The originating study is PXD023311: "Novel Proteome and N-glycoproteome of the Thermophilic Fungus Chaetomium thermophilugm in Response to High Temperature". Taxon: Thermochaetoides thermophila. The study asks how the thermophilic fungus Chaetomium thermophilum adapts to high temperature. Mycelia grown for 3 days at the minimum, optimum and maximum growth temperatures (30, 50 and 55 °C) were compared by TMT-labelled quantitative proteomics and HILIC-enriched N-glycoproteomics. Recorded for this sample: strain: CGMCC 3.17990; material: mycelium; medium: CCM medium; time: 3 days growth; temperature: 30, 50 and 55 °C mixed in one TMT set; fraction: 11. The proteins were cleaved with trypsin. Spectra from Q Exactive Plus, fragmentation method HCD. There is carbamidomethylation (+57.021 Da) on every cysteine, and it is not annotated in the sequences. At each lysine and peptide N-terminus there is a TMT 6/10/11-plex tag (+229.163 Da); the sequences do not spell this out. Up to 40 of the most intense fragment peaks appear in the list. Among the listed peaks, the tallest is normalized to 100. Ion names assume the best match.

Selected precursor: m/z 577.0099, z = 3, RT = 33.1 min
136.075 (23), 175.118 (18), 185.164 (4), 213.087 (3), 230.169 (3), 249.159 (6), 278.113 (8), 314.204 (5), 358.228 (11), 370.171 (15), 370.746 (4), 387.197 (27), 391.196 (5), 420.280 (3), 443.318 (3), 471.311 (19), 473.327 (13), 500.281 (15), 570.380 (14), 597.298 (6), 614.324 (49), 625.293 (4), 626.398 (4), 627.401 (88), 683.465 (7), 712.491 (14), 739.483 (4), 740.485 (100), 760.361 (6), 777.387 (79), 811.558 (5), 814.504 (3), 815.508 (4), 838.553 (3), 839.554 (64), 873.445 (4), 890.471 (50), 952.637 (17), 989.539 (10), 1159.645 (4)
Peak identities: b5 740.485; b4 627.401; y6 777.387; b6 839.554; y7 890.471; y5 614.324; y3 387.197; Imm-Y 136.075; b2 471.311; y1 175.118; b7 952.637; y3-NH3 370.171; y4 500.281; b3 570.380; a5 712.491; b1 358.228; y8 989.539; internal YN 278.113; y6-NH3 760.361; y5-NH3 597.298; internal LYN 391.196; a6 811.558; y7-NH3 873.445; y10 1159.645; a2 443.318; cleaved tag 230.169; internal PD 213.087
Match: QIVGLVLYNLPDR
Confidence in the match: 0.99
Other candidates: none
PTMs: only the fixed ones
Monoisotopic mass: 1728.0137 Da
Error: -3.4 ppm
Measured neutral mass: 1728.008 Da